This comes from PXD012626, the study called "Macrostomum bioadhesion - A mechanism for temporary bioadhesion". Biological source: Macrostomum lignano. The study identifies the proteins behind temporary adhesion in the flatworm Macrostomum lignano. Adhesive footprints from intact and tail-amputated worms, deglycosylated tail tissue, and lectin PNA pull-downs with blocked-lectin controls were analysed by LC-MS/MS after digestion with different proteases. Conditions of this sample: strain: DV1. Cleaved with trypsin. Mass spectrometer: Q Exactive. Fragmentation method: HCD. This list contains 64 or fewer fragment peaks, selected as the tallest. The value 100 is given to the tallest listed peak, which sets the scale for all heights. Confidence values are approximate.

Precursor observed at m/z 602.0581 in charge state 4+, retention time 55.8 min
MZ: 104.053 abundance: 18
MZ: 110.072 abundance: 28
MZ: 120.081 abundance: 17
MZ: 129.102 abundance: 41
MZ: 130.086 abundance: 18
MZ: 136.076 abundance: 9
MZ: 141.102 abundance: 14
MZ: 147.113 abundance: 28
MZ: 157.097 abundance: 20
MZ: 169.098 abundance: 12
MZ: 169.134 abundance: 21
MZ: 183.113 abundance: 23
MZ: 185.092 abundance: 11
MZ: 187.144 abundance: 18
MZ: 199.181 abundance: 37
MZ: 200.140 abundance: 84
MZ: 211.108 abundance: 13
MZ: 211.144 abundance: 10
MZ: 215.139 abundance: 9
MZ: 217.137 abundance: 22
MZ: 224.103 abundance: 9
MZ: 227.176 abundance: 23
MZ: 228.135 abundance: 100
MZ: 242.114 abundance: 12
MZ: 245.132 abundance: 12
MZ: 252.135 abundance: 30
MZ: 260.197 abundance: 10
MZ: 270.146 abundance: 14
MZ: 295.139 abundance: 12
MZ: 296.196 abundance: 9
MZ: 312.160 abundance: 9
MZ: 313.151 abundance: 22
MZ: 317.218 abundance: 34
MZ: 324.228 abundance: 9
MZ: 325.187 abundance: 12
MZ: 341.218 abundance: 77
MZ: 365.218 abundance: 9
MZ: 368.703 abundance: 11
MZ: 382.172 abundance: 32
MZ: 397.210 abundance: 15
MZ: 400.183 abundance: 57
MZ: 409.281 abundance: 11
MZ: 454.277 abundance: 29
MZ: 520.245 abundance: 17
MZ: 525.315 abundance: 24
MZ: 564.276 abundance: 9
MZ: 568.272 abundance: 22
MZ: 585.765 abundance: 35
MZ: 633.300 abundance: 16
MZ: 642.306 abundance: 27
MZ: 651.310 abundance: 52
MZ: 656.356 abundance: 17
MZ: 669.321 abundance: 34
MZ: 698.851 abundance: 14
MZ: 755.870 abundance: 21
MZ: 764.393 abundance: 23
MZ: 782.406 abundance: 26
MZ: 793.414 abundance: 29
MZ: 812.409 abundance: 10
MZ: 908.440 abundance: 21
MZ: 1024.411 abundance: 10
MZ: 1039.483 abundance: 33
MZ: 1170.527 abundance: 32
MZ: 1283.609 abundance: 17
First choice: SPGSAPATIINLLMMDHMAHGLK
Assignment confidence: very high
Modified residues: none | Theoretical neutral mass: 2404.2065 Da | Error: -1.3 ppm | Bond coverage: 19 of 22 | Measured neutral mass: 2404.203 Da | Residues whose order the peaks leave open: S1-P2, S4-A5, P6-A7
Peak labels: 147.11 y(1), 260.20 y(2), 317.22 y(3), 454.28 y(4), 525.32 y(5), 656.36 y(6), 793.41 y(7), 397.21 y(7)^2, 908.44 y(8), 1039.48 y(9), 520.25 y(9)^2, 1170.53 y(10), 585.77 y(10)^2, 1283.61 y(11), 642.31 y(11)^2, 698.85 y(12)^2, 755.87 y(13)^2, 812.41 y(14)^2, 185.09 b(2), 242.11 b(3), 400.18 b(5), 568.27 b(7), 669.32 b(8), 782.41 b(9), 129.10 y(1)-18, 130.09 y(1)-17, 633.30 y(11)-18^2, 224.10 b(3)-18, 382.17 b(5)-18, 651.31 b(8)-18, 764.39 b(9)-18, 157.10 a(2), 141.10 internal AP-28, 169.10 internal AP, 187.14 internal TI-28, 199.18 internal II-28, 200.14 internal IN-28, 215.14 internal TI, 217.14 internal LM-28, 227.18 internal II, 228.14 internal IN, 245.13 internal LM, 252.14 internal PAT-18, 270.15 internal PAT, 313.15 internal PGSA, 341.22 internal IIN, 104.05 imm M, 110.07 imm H